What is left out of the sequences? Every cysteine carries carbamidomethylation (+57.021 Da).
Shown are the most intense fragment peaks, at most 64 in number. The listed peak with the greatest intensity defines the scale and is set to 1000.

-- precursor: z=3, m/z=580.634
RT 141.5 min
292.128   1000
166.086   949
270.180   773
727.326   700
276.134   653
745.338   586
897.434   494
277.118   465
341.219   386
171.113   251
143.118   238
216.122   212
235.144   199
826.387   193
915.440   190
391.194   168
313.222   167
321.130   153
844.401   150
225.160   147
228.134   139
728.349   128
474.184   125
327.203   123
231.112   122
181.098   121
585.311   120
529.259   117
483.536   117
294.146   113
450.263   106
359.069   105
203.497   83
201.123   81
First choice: LGVGSDDTVAVGIVYQF (99%)
Mods: none; Formula: C79H122N18O26; Calculated mass: 1738.8778 Da; Explained intensity: 80%; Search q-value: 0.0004; Source protein: Outer membrane porin F (ompF, P02931); Taxon: Escherichia coli
Interpreted peaks: y1+ = 166.086 | y2+ = 294.146 | b2+ = 171.113 | b3+ = 270.180 | b4+ = 327.203 | b6+ = 529.259 | b8+ = 745.338 | b9+ = 844.401 | b10+ = 915.440 | y2-H2O+ = 276.134 | y2-NH3+ = 277.118 | b8-H2O+ = 727.326 | b9-H2O+ = 826.387 | b10-H2O+ = 897.434 | a2+ = 143.118 | TV internal = 201.123 | AVG internal = 228.134 | YQ internal = 292.128 | AVGI internal = 341.219 | VYQ internal = 391.194

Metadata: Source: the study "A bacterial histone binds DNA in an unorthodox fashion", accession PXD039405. Sample details: organism: Bdellovibrio bacteriovorus; material: cells; extract: whole cell extract; method: Q Exactive, HCD, 120 min gradient. Proteolytic enzyme: trypsin. Method used for fragmentation: HCD.